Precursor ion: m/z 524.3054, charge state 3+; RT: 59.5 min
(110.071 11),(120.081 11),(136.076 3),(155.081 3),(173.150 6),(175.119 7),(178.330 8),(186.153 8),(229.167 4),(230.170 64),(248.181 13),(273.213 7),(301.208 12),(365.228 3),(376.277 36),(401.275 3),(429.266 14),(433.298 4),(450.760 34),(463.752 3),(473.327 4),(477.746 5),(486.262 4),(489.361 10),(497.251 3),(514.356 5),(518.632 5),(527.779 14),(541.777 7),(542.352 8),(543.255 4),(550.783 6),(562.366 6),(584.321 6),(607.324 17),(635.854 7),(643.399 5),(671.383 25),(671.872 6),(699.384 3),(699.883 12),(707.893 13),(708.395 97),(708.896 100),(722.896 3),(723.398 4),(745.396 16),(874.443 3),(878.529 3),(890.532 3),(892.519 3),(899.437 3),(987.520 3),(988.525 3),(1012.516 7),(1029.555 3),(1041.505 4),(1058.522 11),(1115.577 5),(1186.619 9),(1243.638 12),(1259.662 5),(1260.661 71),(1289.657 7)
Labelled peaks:
- imm F, 120.08
- cleaved tag, 230.17
- a1, 273.21
- b1, 301.21
- y1, 376.28
- a2, 401.28
- b2, 429.27
- y2, 489.36
- a3, 514.36
- precursor-NH3+++, 518.63
- b3, 542.35
- y8++, 635.85
- y5, 878.53
- y6, 1029.56
Peptide candidates:
1) (+229.16)-AQLEFNQIK(+229.16) and a sodium ion in place of a proton (+21.982 Da), position not fixed by the fragments - 0.75
Measured neutral mass: 1569.894 Da

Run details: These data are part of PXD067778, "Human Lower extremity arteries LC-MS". The sample derives from Homo sapiens. Proteins were proteolysed with trypsin. Fragmentation by HCD; spectra measured on TripleTOF 5600.